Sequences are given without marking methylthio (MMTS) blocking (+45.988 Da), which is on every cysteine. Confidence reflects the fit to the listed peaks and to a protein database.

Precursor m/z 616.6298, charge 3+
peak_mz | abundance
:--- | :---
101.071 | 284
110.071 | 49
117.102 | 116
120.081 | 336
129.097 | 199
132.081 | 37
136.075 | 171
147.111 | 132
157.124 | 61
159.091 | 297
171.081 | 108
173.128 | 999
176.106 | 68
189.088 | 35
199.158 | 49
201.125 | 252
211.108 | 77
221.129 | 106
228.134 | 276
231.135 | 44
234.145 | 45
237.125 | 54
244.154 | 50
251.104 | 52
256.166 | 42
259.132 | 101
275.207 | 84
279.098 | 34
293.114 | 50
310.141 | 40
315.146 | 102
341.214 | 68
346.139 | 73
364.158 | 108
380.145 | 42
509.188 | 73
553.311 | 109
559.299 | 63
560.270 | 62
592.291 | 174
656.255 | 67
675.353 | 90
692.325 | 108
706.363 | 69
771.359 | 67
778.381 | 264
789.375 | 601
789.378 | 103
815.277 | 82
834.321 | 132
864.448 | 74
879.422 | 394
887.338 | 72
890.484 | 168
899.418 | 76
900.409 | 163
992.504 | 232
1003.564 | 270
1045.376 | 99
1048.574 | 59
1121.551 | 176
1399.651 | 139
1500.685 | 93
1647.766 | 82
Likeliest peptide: TVFTDYEITWSDDKK
Est. probability: 0.99
Modifications: none | Elemental formula: C84H122N18O29 | Calculated mass: 1846.8625 Da | Mass error: +2.7 ppm | Intensity explained: 46% | Neutral mass: 1846.868 Da | Order taken from the database: T1-V2, D5-Y6, S11-D13
Peak labels:
173.128: a2
879.422: y7
120.081: imm(F)
159.091: imm(W)
778.381: y6
201.125: b2
992.504: y8
1121.551: y9
592.291: y5
136.075: imm(Y)
1399.651: y11
147.111: y1
1500.685: y12
275.207: y2
1647.766: y13
509.188: internal TDYE
251.104: internal DY-CO
293.114: internal YE
380.145: internal TDY
279.098: internal DY

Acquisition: Species sampled: Acipenser baerii. Comparative proteomic study of eggs and ovarian fluid collected from the same five hormonally stimulated Siberian sturgeon females in the spawning season. The aim was to characterise the protein composition of both materials and identify differentially abundant proteins and their functions. Digested with trypsin. Spectrometer: Orbitrap Exploris 480.